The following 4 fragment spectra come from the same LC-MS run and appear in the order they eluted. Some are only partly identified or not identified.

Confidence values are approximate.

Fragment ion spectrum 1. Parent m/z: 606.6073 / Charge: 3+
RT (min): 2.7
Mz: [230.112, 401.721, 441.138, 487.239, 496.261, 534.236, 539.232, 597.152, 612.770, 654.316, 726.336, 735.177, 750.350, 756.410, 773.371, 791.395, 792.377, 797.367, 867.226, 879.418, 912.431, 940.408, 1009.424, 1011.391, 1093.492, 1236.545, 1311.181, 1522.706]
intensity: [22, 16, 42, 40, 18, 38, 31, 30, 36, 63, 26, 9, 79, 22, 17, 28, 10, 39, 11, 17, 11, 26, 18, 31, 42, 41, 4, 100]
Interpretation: SHAASQ[Deamidated]AATNSHSASFSR - about even, 55%; or SHAASQAATN[Deamidated]SHSASFSR - less likely, 30%; or other - less likely, 15%
Too few site-determining ions to place the modification firmly.
Source protein: Fibroin 2A (A0A8K1SRZ6)
Location: 432-449
Annotation (first sequence): [(496.261, "y4+"), (654.316, "y6+"), (791.395, "y7+"), (1093.492, "y10+"), (726.336, "y14++"), (1522.706, "y15+"), (797.367, "y16++"), (940.408, "b10+"), (773.371, "y7-H2O+"), (1009.424, "b11-H2O+")]

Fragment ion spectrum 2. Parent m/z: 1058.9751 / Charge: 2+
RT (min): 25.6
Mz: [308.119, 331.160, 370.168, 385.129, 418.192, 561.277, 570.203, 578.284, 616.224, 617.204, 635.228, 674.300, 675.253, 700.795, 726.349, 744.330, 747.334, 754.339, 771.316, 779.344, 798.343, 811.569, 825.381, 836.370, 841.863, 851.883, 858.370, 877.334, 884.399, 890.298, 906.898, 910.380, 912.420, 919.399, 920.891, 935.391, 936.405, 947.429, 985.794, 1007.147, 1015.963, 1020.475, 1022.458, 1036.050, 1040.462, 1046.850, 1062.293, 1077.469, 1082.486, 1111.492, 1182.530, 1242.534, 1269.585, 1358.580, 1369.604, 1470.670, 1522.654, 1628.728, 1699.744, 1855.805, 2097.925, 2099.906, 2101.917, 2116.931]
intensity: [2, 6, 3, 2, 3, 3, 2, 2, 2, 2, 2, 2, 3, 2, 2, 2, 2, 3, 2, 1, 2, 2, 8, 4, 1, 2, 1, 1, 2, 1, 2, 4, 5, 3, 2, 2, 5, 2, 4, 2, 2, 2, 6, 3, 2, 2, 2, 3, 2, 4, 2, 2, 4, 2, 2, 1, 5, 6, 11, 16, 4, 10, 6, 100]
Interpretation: SASASAAHAASQAASSSNAASSPGA - almost certain, 99%
Modifications: none
Chemical formula: C82H133N29O37
Precursor mass error: -2.9 ppm
Share of listed intensity explained: 65%
Source protein: Fibroin 2A (A0A8K1SRZ6)
Location: 520-544
Cleavage: one end was not made by the enzyme
Annotation: [(331.160, "y4+"), (418.192, "y5+"), (674.300, "y8+"), (935.391, "y11+"), (1077.469, "y13+"), (936.405, "y22++"), (754.339, "b9+"), (825.381, "b10+"), (912.420, "b11+"), (1040.462, "b12+"), (1111.492, "b13+"), (1182.530, "b14+"), (1269.585, "b15+"), (779.344, "b18++"), (1628.728, "b19+"), (1699.744, "b20+"), (744.330, "y9-NH3+"), (1022.458, "b12-H2O+"), (841.863, "b20-NH3++"), (1855.805, "b22-H2O+"), (726.349, "a9+"), (2116.931, "prec+")]

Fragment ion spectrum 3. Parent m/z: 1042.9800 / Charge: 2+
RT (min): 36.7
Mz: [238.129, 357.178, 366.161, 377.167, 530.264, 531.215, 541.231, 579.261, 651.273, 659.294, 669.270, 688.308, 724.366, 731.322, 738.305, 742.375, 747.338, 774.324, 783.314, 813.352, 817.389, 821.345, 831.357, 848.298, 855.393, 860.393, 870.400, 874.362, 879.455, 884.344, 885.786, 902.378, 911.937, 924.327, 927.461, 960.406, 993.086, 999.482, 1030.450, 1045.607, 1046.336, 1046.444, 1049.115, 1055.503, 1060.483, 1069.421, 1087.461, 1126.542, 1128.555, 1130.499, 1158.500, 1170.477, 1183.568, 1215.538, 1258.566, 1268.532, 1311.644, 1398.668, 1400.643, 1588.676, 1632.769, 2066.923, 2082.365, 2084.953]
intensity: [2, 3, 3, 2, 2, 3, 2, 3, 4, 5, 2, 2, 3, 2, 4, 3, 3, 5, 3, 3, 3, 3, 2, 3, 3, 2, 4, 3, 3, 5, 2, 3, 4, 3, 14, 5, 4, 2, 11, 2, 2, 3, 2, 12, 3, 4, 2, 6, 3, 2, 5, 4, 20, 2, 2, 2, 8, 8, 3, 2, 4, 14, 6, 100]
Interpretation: TYTSSFSGAGAGAGAGTSGPAGPR - almost certain, 99%
Modifications: none
Chemical formula: C87H133N27O33
Precursor mass error: -5.0 ppm
Share of listed intensity explained: 62%
Source protein: Fibroin 1 (A0A8K1W2I3)
Cleavage: one end was not made by the enzyme
Annotation: [(742.375, "y8+"), (927.461, "y11+"), (1055.503, "y13+"), (1126.542, "y14+"), (1183.568, "y15+"), (1311.644, "y17+"), (1398.668, "y18+"), (1632.769, "y20+"), (860.393, "y21++"), (366.161, "b3+"), (774.324, "b7+"), (831.357, "b8+"), (902.378, "b9+"), (1030.450, "b11+"), (1087.461, "b12+"), (1158.500, "b13+"), (1215.538, "b14+"), (1588.676, "b19+"), (724.366, "y8-H2O+"), (669.270, "b6-H2O+"), (813.352, "b8-H2O+"), (1268.532, "b15-H2O+"), (1130.499, "a13+"), (2084.953, "prec+")]

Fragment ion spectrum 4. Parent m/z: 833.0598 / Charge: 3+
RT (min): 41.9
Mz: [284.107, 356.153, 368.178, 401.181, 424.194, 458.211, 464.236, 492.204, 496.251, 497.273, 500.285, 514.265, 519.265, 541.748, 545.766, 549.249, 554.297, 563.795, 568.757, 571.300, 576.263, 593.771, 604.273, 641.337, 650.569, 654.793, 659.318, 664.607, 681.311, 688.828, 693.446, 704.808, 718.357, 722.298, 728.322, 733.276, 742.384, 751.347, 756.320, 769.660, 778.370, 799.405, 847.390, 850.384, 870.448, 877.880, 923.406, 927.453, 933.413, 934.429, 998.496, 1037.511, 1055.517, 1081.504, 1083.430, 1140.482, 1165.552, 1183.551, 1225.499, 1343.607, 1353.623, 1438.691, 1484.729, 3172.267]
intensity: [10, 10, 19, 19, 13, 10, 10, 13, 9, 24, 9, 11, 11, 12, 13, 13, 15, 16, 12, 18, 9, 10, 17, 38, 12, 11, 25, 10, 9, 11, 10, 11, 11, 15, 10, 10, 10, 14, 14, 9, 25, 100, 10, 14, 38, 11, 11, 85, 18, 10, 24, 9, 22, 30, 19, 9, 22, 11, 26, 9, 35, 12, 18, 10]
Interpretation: [Carbamidomethyl]-VQQTYTSSFSGAGAGAGAGTSGPAGPR - less likely, 35%; or other - more likely than not, 65%
Annotation: [(554.297, "y6+"), (641.337, "y7+"), (742.384, "y8+"), (799.405, "y9+"), (870.448, "y10+"), (927.453, "y11+"), (464.236, "y11++"), (998.496, "y12+"), (1055.517, "y13+"), (514.265, "b4+"), (778.370, "b6+"), (1037.511, "y13-H2O+"), (519.265, "y13-H2O++"), (1165.552, "y15-H2O+"), (496.251, "b4-H2O+"), (659.318, "b5-H2O+"), (847.390, "b7-H2O+"), (934.429, "b8-H2O+"), (1081.504, "b9-H2O+"), (1353.623, "b13-H2O+")]

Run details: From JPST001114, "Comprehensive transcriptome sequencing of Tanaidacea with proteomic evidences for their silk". Taxonomy: Zeuxo ezoensis. The proteins underwent trypsin digestion. Instrument | timsTOF Pro.